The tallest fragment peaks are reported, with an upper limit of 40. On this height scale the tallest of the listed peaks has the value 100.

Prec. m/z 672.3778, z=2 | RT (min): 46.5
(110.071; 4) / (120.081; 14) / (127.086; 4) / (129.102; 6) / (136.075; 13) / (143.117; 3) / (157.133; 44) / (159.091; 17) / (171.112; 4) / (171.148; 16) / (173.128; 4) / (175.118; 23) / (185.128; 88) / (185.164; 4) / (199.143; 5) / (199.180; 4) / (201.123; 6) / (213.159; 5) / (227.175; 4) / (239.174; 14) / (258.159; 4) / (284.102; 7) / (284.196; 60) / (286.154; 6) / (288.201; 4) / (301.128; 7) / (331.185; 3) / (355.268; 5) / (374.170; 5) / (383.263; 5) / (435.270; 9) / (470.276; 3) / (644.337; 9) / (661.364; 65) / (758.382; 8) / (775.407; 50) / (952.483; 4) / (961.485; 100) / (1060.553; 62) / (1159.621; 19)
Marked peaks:
mz,ion
961.485,y7
185.128,b2
661.364,y5
1060.553,y8
284.196,b3
775.407,y6
157.133,a2
175.118,y1
1159.621,y9
159.091,imm W
171.148,int(VV-CO)
120.081,imm F
644.337,y5-NH3
435.270,y3
758.382,y6-NH3
301.128,int(WN)
286.154,int(VW)
383.263,b4
199.143,int(VV)
374.170,int(PEF)
213.159,int(LV)
355.268,a4
288.201,y2
258.159,int(VW-CO)
185.164,int(LV-CO)
331.185,y5^2+
Leading candidate: ALVVWNPEFLR (very high)
Mods: none | Calculated monoisotopic mass: 1342.7398 Da | Backbone bonds with an ion: 8 of 10 | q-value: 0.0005 | Observed mass: 1342.741 Da | Order taken from the database: A1-L2, P7-E8

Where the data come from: Sample details: organism: Homo sapiens; material: ancient dental calculus; protein fraction: insoluble (GuHCl). Digest: trypsin.